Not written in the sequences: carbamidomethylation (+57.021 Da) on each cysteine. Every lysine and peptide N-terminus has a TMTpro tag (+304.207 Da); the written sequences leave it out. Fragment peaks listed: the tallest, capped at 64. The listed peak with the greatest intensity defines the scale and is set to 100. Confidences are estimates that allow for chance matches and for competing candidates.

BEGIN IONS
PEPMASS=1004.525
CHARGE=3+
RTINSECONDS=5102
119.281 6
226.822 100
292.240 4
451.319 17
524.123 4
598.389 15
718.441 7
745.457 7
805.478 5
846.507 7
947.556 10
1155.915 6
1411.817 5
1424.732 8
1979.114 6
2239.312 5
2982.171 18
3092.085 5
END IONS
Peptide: QATISNFENNPDNTTLTTFFK
Match confidence: high, 90%
Modifications: only the fixed ones; Matched intensity: 28%; Cleavages seen: 7 of 20; Measured neutral mass: 3010.553 Da
Annotation:
451.319: y1
598.389: y2
745.457: y3
846.507: y4
947.556: y5
718.441: b4
805.478: b5

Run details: Proteins were proteolysed with trypsin. MS/MS acquired on Orbitrap Fusion Lumos.